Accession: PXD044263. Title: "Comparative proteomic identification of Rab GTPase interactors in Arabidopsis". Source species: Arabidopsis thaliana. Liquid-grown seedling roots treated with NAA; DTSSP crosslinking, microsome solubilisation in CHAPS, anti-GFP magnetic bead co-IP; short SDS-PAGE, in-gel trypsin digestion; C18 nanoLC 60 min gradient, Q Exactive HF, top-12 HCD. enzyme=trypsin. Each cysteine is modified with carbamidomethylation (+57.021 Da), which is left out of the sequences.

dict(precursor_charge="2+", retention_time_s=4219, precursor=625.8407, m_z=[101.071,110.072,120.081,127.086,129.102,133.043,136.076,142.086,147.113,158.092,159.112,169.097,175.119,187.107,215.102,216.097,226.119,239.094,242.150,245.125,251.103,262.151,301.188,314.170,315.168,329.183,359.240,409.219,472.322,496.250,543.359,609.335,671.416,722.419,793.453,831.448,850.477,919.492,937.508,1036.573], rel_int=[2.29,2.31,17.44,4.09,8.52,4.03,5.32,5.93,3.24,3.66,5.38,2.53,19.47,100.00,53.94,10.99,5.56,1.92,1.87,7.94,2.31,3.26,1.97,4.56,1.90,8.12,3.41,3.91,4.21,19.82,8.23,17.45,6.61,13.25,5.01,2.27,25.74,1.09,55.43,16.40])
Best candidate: DVVSGALISFSR
Confidence in the match: 99%
Competing matches: none
Modified residues: none
Calculated mass: 1249.6667 Da
Precursor mass error: +0.2 ppm
Measured neutral mass: 1249.667 Da
Annotation:
ion	m/z
y1	175.119
y2	262.151
y3	409.219
y4	496.250
y5	609.335
y6	722.419
y7	793.453
y8	850.477
y9	937.508
y10	1036.573
b2	215.102
b3	314.170
y1-NH3	158.092
y2-NH3	245.125
y9-H2O	919.492
a2	187.107
internal SGA	216.097
internal GAL	242.150
internal VSGA	315.168
internal SGAL	329.183
imm(F)	120.081
Probably co-isolated: INKDEFADLCQAIALR/3 at m/z 626.32, with y3 359.240, y4 472.322, y5 543.359, y6 671.416, y7 831.448